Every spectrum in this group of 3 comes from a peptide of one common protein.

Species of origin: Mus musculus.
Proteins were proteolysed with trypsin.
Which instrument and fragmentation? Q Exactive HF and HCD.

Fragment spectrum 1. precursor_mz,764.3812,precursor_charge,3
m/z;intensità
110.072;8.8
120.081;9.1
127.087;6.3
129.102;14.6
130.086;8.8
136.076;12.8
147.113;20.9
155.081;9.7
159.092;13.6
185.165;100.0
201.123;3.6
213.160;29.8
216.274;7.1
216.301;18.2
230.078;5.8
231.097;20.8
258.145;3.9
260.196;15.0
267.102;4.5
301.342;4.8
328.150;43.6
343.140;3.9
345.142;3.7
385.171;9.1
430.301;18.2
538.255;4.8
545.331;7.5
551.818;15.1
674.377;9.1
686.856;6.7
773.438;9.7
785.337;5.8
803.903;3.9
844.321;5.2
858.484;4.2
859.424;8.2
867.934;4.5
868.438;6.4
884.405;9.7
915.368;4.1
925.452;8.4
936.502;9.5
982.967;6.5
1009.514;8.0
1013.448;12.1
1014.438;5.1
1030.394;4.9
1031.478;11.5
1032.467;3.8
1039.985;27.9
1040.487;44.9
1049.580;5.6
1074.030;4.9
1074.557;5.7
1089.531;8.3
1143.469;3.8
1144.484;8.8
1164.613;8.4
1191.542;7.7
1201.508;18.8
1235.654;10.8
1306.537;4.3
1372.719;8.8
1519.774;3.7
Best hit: IVNDDQSFHADLYVEDGLIK
Confidence: 99%
Next best: none
Explained peaks:
110.072	Imm-H
120.081	Imm-F
129.102	y1-18
130.086	y1-17
136.076	Imm-Y
147.113	y1
185.165	a2
213.160	b2
230.078	internal ND
260.196	y2
430.301	y4
545.331	y5
674.377	y6
686.856	y12^2
773.438	y7
803.903	y14^2
859.424	y15-17^2
867.934	y15^2
868.438	y15^2 M+1
925.452	y16^2
936.502	y8
982.967	y17^2
1031.478	y18-17^2
1039.985	y18^2
1040.487	y18^2 M+1
1049.580	y9
1089.531	y19^2
1164.613	y10
1235.654	y11
1372.719	y12
1519.774	y13

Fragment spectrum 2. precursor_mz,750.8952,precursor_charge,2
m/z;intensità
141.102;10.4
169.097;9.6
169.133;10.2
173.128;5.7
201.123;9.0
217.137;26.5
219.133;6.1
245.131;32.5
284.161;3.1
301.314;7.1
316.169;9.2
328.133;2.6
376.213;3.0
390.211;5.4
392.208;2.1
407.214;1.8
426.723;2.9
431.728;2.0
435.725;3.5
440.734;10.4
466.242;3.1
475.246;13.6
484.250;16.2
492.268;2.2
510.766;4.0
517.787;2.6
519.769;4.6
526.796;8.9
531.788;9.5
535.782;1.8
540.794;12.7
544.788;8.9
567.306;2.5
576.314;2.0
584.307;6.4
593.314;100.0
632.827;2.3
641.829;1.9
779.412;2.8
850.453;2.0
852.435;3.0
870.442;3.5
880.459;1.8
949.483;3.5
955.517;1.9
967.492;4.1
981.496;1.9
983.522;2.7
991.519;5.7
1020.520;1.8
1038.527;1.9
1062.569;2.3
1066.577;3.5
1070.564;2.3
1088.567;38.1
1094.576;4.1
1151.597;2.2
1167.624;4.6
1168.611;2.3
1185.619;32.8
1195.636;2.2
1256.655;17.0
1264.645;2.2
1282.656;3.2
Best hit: IMAPPGGRSNITSLS
Confidence: 99%
Next best: none
Explained peaks:
141.102	internal AP-28
169.097	internal AP
201.123	y2-18
217.137	a2
219.133	y2
245.131	b2
316.169	b3
407.214	y4
492.268	b5-18
535.782	y11-18^2
544.788	y11^2
584.307	y12-18^2
593.314	y12^2
632.827	b13-18^2
641.829	b13^2
981.496	b10
991.519	y10
1066.577	a11
1070.564	y11-18
1088.567	y11
1094.576	b11
1167.624	y12-18
1185.619	y12
1195.636	b12
1256.655	y13
1264.645	b13-18
1282.656	b13

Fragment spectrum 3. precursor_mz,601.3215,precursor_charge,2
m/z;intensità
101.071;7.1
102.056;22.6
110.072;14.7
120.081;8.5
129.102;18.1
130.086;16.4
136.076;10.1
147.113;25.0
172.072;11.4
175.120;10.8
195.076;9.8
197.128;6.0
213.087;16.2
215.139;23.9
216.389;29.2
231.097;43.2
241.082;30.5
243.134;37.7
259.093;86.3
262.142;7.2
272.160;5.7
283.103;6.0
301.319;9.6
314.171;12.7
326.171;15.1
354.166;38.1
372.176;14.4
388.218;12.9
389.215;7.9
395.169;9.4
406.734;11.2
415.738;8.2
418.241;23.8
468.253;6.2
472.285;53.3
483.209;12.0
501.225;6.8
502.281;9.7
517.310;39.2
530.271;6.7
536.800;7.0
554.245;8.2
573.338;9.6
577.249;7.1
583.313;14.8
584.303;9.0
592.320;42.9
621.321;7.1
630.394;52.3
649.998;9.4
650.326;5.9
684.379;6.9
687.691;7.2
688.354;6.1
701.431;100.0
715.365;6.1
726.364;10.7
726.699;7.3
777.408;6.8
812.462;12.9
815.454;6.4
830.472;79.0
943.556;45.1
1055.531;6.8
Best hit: EELEALVRDK
Confidence: 90%
Next best: none
Explained peaks:
102.056	a1
129.102	y1-18
130.086	y1-17
147.113	y1
215.139	internal EL-28
231.097	a2
241.082	b2-18
243.134	internal EL
259.093	b2
262.142	y2
314.171	internal LEA
354.166	b3-18
372.176	b3
406.734	y7-18^2
415.738	y7^2
418.241	y3
472.285	y8^2
483.209	b4-18
501.225	b4
517.310	y4
536.800	y9^2
554.245	b5-18
592.320	parent-18^2
630.394	y5
701.431	y6
812.462	y7-18
830.472	y7
943.556	y8
1055.531	b9

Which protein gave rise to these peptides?
Dihydropyrimidinase-related protein 4 (Dpysl4, O35098).

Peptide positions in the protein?
IVNDDQSFHADLYVEDGLIK (24-43), EELEALVRDK (150-159), IMAPPGGRSNITSLS (558-572).

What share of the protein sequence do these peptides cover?
covered=45; length=572 residues; coverage=8%